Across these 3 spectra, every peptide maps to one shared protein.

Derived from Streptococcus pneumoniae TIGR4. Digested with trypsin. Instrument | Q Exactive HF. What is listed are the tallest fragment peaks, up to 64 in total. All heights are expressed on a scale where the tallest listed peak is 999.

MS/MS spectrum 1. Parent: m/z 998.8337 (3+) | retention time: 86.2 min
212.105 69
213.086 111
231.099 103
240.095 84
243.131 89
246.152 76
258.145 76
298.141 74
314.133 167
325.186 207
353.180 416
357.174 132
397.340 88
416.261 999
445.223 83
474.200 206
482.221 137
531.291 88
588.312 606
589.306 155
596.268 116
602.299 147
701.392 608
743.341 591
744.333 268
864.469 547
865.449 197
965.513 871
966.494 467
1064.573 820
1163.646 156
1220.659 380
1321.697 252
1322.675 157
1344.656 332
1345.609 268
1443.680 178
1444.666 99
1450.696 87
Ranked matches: {"(pyro)-QQIENFKPNFDVTETGVVTYIGDGIAR": "near certain"}
Peak assignments:
| m/z | ion |
|---|---|
| 212.105 | a2 |
| 213.086 | internal TE-H2O |
| 231.099 | internal TE |
| 240.095 | b2 |
| 243.131 | internal IE |
| 246.152 | y2 |
| 258.145 | internal TGV |
| 325.186 | a3 |
| 353.180 | b3 |
| 357.174 | internal IEN |
| 416.261 | y4 |
| 474.200 | internal PNFD |
| 482.221 | b4 |
| 531.291 | y5 |
| 588.312 | y6 |
| 596.268 | b5 |
| 701.392 | y7 |
| 743.341 | b6 |
| 864.469 | y8 |
| 965.513 | y9 |
| 1064.573 | y10 |
| 1163.646 | y11 |
| 1220.659 | y12 |
| 1321.697 | y13 |
| 1443.680 | b12 |

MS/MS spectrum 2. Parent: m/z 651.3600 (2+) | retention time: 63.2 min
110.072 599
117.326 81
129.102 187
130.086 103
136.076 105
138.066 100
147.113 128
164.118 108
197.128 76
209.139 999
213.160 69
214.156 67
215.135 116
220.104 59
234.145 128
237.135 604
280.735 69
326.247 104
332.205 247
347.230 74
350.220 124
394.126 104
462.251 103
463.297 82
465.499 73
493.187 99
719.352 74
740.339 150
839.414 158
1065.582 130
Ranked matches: {"HVLIVYDDLSK": "near certain"}
Peak assignments:
| m/z | ion |
|---|---|
| 110.072 | H immonium |
| 129.102 | y1-H2O |
| 130.086 | y1-NH3 |
| 136.076 | Y immonium |
| 147.113 | y1 |
| 209.139 | a2 |
| 213.160 | internal VL |
| 234.145 | y2 |
| 237.135 | b2 |
| 332.205 | b3-H2O |
| 347.230 | y3 |
| 350.220 | b3 |
| 394.126 | internal YDD |
| 462.251 | y4 |
| 463.297 | b4 |
| 740.339 | y6 |
| 839.414 | y7 |
| 1065.582 | y9 |

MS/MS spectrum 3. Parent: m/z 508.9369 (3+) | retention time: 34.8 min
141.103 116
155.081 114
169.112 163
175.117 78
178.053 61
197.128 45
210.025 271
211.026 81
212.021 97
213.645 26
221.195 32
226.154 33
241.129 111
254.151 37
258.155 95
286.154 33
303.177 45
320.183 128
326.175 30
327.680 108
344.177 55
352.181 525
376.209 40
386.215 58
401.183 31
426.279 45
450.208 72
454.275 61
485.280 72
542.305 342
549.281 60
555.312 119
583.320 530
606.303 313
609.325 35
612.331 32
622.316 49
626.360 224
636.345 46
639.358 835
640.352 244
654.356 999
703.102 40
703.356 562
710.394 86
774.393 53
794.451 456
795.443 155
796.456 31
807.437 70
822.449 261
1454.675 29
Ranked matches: {"TRPVEAPAPGVM(ox)QR": "near certain"}
Peak assignments:
| m/z | ion |
|---|---|
| 155.081 | internal PG |
| 175.117 | y1 |
| 197.128 | internal PV |
| 241.129 | b2-NH3 |
| 254.151 | internal PGV |
| 258.155 | b2 |
| 286.154 | y2-NH3 |
| 303.177 | y2 |
| 320.183 | y6-CH4SO++ |
| 327.680 | b6++ |
| 352.181 | y6++ |
| 376.209 | b7++ |
| 386.215 | y3-CH4SO |
| 401.183 | internal PGVM(ox) |
| 426.279 | a4 |
| 450.208 | y3 |
| 454.275 | b4 |
| 485.280 | y4-CH4SO |
| 542.305 | y5-CH4SO |
| 549.281 | y4 |
| 583.320 | b5 |
| 606.303 | y5 |
| 626.360 | a6 |
| 636.345 | b6-H2O |
| 639.358 | y6-CH4SO |
| 654.356 | b6 |
| 703.356 | y6 |
| 710.394 | y7-CH4SO |
| 774.393 | y7 |
| 794.451 | a8 |
| 822.449 | b8 |

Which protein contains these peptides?
ATP synthase subunit alpha (atpA, Q97PT4).

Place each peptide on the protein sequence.
QQIENFKPNFDVTETGVVTYIGDGIAR (14-40), TRPVEAPAPGVMQR (126-139), HVLIVYDDLSK (255-265).

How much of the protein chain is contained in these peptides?
10% coverage, from 52 of 501 residues.